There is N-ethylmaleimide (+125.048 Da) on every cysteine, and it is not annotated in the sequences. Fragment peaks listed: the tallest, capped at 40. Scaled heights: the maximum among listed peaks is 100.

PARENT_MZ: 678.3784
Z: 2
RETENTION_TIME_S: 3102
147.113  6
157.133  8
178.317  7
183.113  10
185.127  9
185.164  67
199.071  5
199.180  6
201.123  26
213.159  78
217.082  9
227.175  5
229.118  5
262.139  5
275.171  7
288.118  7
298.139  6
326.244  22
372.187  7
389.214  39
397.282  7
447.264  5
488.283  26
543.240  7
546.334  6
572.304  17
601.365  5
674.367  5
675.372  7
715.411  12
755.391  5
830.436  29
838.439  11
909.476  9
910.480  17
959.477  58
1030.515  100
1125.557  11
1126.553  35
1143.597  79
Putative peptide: VLLAEDNIVNQK [99%]
Precursor mass error: -2.5 ppm; Explained intensity: 75%; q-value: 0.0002; Stretches of unproven order: V1-L2
Fragment assignments: 1030.515 (y9), 1143.597 (y10), 213.159 (b2), 185.164 (a2), 959.477 (y8), 389.214 (y3), 830.436 (y7), 488.283 (y4), 326.244 (b3), 572.304 (y10^2+), 715.411 (y6), 185.127 (int(LA)), 157.133 (int(LA-CO)), 372.187 (y3-NH3), 397.282 (b4), 275.171 (y2), 199.180 (int(LL-CO)), 147.113 (y1), 227.175 (int(LL)), 601.365 (y5), 755.391 (b7)

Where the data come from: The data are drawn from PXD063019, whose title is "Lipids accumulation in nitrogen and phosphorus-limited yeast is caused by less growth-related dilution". The study's record names Yarrowia lipolytica and Rhodotorula toruloides. The sample: strain: IFO0880; material: cells; method: label-free data-dependent acquisition, Orbitrap Fusion Lumos. Proteins were subjected to digestion with trypsin. Which fragmentation method? HCD.